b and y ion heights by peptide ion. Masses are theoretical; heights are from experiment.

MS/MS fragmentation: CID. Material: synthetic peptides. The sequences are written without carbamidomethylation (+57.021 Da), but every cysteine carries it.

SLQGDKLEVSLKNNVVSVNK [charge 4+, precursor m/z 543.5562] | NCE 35
- 201.123/37 (b2)
- 224.132/4 (y4²⁺)
- 261.156/41 (y2)
- 273.666/34 (y5²⁺)
- 315.166/6 (b6²⁺)
- 323.200/3 (y6²⁺)
- 329.182/25 (b3)
- 334.529/3 (y9³⁺)
- 360.224/35 (y3)
- 371.708/14 (b7²⁺)
- 372.224/10 (y10³⁺)
- 380.222/3 (y7²⁺)
- 386.203/6 (b4)
- 401.235/13 (y11³⁺)
- 433.582/4 (b12³⁺)
- 434.258/28 (y12³⁺)
- 436.230/42 (b8²⁺)
- 437.243/31 (y8²⁺)
- 447.256/268 (y4)
- 471.596/31 (b13³⁺)
- 477.272/21 (y13³⁺)
- 485.764/84 (b9²⁺)
- 501.230/49 (b5)
- 501.291/49 (y9²⁺)
- 509.611/58 (b14³⁺)
- 529.280/273 (b10²⁺)
- 546.325/18 (y5)
- 557.665/42 (y15³⁺)
- 557.833/42 (y10²⁺)
- 585.822/7 (b11²⁺)
- 596.007/34 (y16³⁺)
- 601.349/76 (y11²⁺)
- 604.667/32 (b17³⁺)
- 629.325/35 (b6)
- 637.690/31 (b18³⁺)
- 645.393/21 (y6)
- 649.869/39 (b12²⁺)
- 650.883/106 (y12²⁺)
- 695.395/14 (y19³⁺)
- 706.891/42 (b13²⁺)
- 715.404/61 (y13²⁺)
- 742.409/28 (b7)
- 759.436/7 (y7)
- 763.912/1000 (b14²⁺)
- 813.446/373 (b15²⁺)
- 835.994/2 (y15²⁺)
- 862.981/16 (b16²⁺)
- 871.452/27 (b8)
- 873.479/7 (y8)
- 893.507/2 (y16²⁺)
- 906.497/1 (b17²⁺)
- 970.520/14 (b9)
- 1001.574/1 (y9)
- 1042.589/1 (y19²⁺)
- 1057.552/1 (b10)
- 1170.636/5 (b11)
- 1298.731/1 (b12)

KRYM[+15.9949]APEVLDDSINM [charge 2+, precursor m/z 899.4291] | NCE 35
- 264.101/4 (y2)
- 285.203/15 (b2)
- 377.185/6 (y3)
- 448.267/26 (b3)
- 464.217/23 (y4)
- 496.255/12 (b8²⁺)
- 579.244/49 (y5)
- 595.302/46 (b4)
- 610.311/26 (b10²⁺)
- 666.339/72 (b5)
- 667.824/132 (b11²⁺)
- 694.271/43 (y6)
- 711.340/108 (b12²⁺)
- 763.392/29 (b6)
- 767.882/264 (b13²⁺)
- 807.355/154 (y7)
- 824.904/316 (b14²⁺)
- 835.382/1000 (y14²⁺)
- 892.435/19 (b7)
- 906.424/21 (y8)
- 991.503/105 (b8)
- 1035.466/21 (y9)
- 1104.587/113 (b9)
- 1132.519/68 (y10)
- 1203.556/61 (y11)
- 1219.614/157 (b10)
- 1334.641/106 (b11)
- 1421.673/11 (b12)
- 1513.655/16 (y13)
- 1534.757/38 (b13)
- 1648.800/4 (b14)
- 1669.756/20 (y14)

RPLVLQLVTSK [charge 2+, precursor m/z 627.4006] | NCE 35
- 234.145/167 (y2)
- 254.161/25 (b2)
- 274.176/10 (y5²⁺)
- 290.202/13 (b5²⁺)
- 335.193/416 (y3)
- 338.205/4 (y6²⁺)
- 354.232/81 (b6²⁺)
- 367.245/26 (b3)
- 410.774/285 (b7²⁺)
- 434.261/127 (y4)
- 444.282/8 (y8²⁺)
- 460.308/118 (b8²⁺)
- 466.314/119 (b4)
- 510.832/203 (b9²⁺)
- 547.345/94 (y5)
- 549.350/38 (y10²⁺)
- 554.348/33 (b10²⁺)
- 579.398/139 (b5)
- 675.404/38 (y6)
- 707.456/386 (b6)
- 788.488/71 (y7)
- 820.540/515 (b7)
- 887.556/28 (y8)
- 919.609/1000 (b8)
- 1000.640/18 (y9)
- 1020.656/459 (b9)
- 1097.693/213 (y10)
- 1107.688/253 (b10)

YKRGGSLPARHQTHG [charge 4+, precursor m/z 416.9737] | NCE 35
- 150.094/6 (b3³⁺)
- 169.101/1 (b4³⁺)
- 213.098/94 (y2)
- 221.606/8 (y4²⁺)
- 224.637/5 (b3²⁺)
- 253.148/9 (b4²⁺)
- 269.472/1 (y7³⁺)
- 281.658/24 (b5²⁺)
- 287.164/12 (b8³⁺)
- 290.135/16 (y5²⁺)
- 292.166/11 (b2)
- 301.823/444 (y8³⁺)
- 314.146/49 (y3)
- 325.174/73 (b6²⁺)
- 362.877/63 (b10³⁺)
- 368.186/536 (y6²⁺)
- 368.528/73 (y10³⁺)
- 381.716/542 (b7²⁺)
- 403.704/124 (y7²⁺)
- 406.543/49 (y12³⁺)
- 408.563/159 (b11³⁺)
- 430.243/29 (b8²⁺)
- 442.204/56 (y4)
- 448.267/12 (b3)
- 452.231/1000 (y8²⁺)
- 458.576/338 (y13³⁺)
- 465.761/32 (b9²⁺)
- 484.932/331 (b13³⁺)
- 501.275/811 (y14³⁺)
- 505.288/65 (b4)
- 508.773/76 (y9²⁺)
- 530.618/55 (b14³⁺)
- 543.812/29 (b10²⁺)
- 552.289/43 (y10²⁺)
- 562.310/58 (b5)
- 579.263/36 (y5)
- 609.310/27 (y12²⁺)
- 612.341/48 (b11²⁺)
- 649.342/22 (b6)
- 676.371/23 (b12²⁺)
- 726.895/5 (b13²⁺)
- 735.365/11 (y6)
- 751.408/1 (y14²⁺)
- 762.426/76 (b7)
- 806.402/2 (y7)
- 903.454/1 (y8)
- 930.516/2 (b9)

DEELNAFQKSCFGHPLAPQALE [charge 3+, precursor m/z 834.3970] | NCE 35
- 245.077/52 (b2)
- 261.145/44 (y2)
- 332.182/22 (y3)
- 374.119/11 (b3)
- 460.240/40 (y4)
- 487.203/21 (b4)
- 488.267/21 (y9²⁺)
- 538.256/37 (b9²⁺)
- 557.293/170 (y5)
- 581.772/32 (b10²⁺)
- 590.311/64 (y11²⁺)
- 601.246/29 (b5)
- 628.330/92 (y6)
- 661.788/50 (b11²⁺)
- 670.327/45 (y12²⁺)
- 672.284/66 (b6)
- 713.843/36 (y13²⁺)
- 735.322/74 (b12²⁺)
- 741.414/227 (y7)
- 763.833/97 (b13²⁺)
- 841.920/62 (y15²⁺)
- 880.888/47 (b15²⁺)
- 915.454/44 (y16²⁺)
- 937.431/322 (b16²⁺)
- 947.411/62 (b8)
- 950.972/85 (y17²⁺)
- 972.949/1000 (b17²⁺)
- 975.526/28 (y9)
- 1007.994/66 (y18²⁺)
- 1021.475/80 (b18²⁺)
- 1032.547/66 (y10)
- 1064.536/98 (y19²⁺)
- 1075.505/24 (b9)
- 1085.505/250 (b19²⁺)
- 1121.023/877 (b20²⁺)
- 1129.057/282 (y20²⁺)
- 1162.537/41 (b10)
- 1177.565/298 (b21²⁺)
- 1179.616/18 (y11)
- 1193.578/9 (y21²⁺)
- 1339.646/23 (y12)
- 1426.678/3 (y13)
- 1682.832/7 (y15)